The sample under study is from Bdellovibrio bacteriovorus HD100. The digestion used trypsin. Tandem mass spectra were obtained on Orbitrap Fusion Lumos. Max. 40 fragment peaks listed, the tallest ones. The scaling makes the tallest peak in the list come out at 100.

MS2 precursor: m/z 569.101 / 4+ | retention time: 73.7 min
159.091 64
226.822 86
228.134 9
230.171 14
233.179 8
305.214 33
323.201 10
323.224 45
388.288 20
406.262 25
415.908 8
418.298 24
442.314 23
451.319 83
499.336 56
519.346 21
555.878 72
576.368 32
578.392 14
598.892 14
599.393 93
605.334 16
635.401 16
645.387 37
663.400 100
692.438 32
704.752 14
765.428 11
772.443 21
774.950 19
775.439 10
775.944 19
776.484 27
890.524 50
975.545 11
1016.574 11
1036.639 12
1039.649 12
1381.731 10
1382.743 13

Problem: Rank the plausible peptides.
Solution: (tmtpro)-TLGSINWSLNK(tmtpro)K(tmtpro) [0.99]

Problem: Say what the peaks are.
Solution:
- immonium W, 159.091
- internal IN, 228.134
- intact tag, 305.214
- b1, 406.262
- y2++, 442.314
- y1, 451.319
- y3++, 499.336
- b2, 519.346
- y4++, 555.878
- b3, 576.368
- y5++, 599.393
- a4, 635.401
- b4-H2O, 645.387
- b4, 663.400
- y6++, 692.438
- b5, 776.484
- b6, 890.524